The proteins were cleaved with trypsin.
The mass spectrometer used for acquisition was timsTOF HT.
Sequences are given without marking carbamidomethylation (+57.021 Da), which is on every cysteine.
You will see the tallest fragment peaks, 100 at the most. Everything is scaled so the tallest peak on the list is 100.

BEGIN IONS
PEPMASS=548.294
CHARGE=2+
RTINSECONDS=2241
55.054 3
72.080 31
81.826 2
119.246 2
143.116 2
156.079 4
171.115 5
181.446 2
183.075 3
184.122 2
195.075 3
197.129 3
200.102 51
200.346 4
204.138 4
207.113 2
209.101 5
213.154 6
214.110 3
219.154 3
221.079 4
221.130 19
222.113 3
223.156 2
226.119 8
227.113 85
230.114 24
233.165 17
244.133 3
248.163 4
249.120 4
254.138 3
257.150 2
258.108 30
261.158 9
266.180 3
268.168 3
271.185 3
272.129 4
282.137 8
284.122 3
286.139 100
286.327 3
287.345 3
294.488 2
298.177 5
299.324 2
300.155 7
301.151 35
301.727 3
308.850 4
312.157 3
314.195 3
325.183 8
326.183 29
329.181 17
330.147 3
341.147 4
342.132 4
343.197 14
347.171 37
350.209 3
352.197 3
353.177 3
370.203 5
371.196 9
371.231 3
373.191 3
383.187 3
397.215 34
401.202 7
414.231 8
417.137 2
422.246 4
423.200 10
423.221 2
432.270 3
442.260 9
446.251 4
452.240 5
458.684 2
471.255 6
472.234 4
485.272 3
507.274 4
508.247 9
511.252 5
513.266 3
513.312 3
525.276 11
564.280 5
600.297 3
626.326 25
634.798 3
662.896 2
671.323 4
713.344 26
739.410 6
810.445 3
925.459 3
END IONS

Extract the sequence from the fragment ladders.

The precursor is at m/z 548.294, its charge is 2+, and its neutral mass is 1094.573 Da.

y ladder as read from the C-terminus, with water plus a proton (19.018) as the base:
y1 156.079: +137.061 = H
y2 227.113: +71.034 = A
y3 326.183: +99.070 = V
y4 397.215: +71.032 = A
y5 525.276: +128.061 = Q
y6 626.326: +101.050 = T
y7 739.410: +113.084 = L/I
y8 810.445: +71.035 = A
y9 925.459: +115.014 = D
Gap between the last y ion and the whole peptide (MH+): 170.12 = perhaps A + V, or G + L/I (order unknown)

b ladder from the N-terminus, baseline proton = 1.007:
b2 171.115: +170.108 = perhaps A + V, or G + L/I (order unknown)
b3 286.139: +115.024 = D

From these steps alone: <gap 170.108>DALTQAVAH. Any L could be I.

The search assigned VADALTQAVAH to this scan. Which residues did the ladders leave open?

170.108 = VA (calculated 170.106)
The peptide's calculated mass is 1094.572 Da.

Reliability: high
Assignments:
72.080,Imm-V
143.116,a2
156.079,y1
171.115,b2
209.101,y2-H2O
227.113,y2
258.108,ADA internal
286.139,b3
300.155,DAL internal
301.151,TQA internal
326.183,y3
343.197,LTQ internal
370.203,y7 2+
397.215,y4
401.202,DALT internal
414.231,ALTQ internal
508.247,y5-NH3
525.276,y5
626.326,y6
739.410,y7
810.445,y8
925.459,y9